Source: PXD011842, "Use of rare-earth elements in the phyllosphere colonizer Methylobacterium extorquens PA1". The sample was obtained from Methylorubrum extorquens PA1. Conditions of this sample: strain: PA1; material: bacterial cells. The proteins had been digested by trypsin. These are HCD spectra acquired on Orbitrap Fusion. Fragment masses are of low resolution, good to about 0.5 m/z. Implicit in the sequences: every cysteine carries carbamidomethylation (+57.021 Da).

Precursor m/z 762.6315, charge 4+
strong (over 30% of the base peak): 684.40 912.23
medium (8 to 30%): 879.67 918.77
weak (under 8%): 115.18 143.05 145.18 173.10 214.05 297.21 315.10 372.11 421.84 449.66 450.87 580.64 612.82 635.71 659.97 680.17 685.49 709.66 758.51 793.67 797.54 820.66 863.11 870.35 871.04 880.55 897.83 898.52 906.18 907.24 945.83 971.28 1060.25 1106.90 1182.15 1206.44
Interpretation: AAATPPQQATAVSNPSGKTEGGKPADGGEPQK
Estimated confidence: fairly high, 90%
Modifications: none
Molecular formula: C127H207N39O48
Precursor error: +0.4 ppm
Cleavages seen: 7 of 31
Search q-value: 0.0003
Species: Methylorubrum extorquens
Measured neutral mass: 3046.497 Da
Stretches of unproven order: P6-N14, P15-K23, P24-E29, P30-K32
What each peak is: 372.11 y3+, 898.52 y9+, 449.66 y9++, 870.35 y18++, 879.67 y27+++, 912.23 y28+++, 143.05 b2+, 214.05 b3+, 315.10 b4+, 115.18 a2+, 918.77 y19-H2O++ or y19-NH3++